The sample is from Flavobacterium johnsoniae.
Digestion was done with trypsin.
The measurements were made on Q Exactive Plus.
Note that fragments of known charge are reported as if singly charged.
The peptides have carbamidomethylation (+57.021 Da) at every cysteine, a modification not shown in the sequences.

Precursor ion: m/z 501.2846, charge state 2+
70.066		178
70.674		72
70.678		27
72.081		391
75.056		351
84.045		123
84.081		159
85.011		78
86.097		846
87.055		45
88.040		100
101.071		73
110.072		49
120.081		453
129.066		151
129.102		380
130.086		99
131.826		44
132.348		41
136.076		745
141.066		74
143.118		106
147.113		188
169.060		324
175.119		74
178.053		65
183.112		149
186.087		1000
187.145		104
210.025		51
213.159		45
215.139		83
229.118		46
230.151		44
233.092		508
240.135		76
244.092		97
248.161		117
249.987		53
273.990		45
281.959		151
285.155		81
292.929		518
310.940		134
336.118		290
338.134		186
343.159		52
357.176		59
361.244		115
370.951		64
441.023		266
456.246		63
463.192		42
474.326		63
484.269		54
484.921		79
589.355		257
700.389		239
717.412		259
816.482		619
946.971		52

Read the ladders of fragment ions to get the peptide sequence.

The 2+ precursor at m/z 501.2846 corresponds to a neutral mass of 1000.555 Da.

y fragments, read from the C-terminus, starting with one water and one proton (19.018):
y1 147.113: +128.095 = K
y2 248.161: +101.048 = T
y3 361.244: +113.083 = L/I
y4 474.326: +113.082 = L/I
y5 589.355: +115.029 = D
y6 717.412: +128.057 = Q
y7 816.482: +99.070 = V
MH+ minus the last y ion: 185.08 = a gap that may be A + N, or G + Q (this step gives no order)

In the b series, reading runs from the N-terminus and begins at a proton (1.007):
b2 186.087: +185.080 = a gap that may be A + N, or G + Q (this step gives no order)
b3 285.155: +99.068 = V

So far the sequence reads {185.080}VQDLLTK, with masses in place of the unread parts. L = Leu or Ile.

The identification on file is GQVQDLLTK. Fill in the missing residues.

The gap of 185.080 is GQ, calculated 185.080.
Whole peptide: calculated 1000.555 Da, measured 1000.555.

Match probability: 99%
Ion assignments: 186.087 b2, 86.097 imm L/I, 816.482 y7, 72.081 imm V, 129.102 y1-18, 169.060 b2-17, 717.412 y6, 589.355 y5, 700.389 y6-17, 147.113 y1, 84.081 imm K-17, 84.045 imm Q-17, 248.161 y2, 361.244 y3, 187.145 int. LT-28, 88.040 imm D, 130.086 y1-17, 244.092 int. QD, 215.139 int. LT, 285.155 b3, 101.071 imm Q, 474.326 y4, 456.246 int. VQDL, 357.176 int. QDL, 343.159 int. VQD, 229.118 int. DL, 230.151 y2-18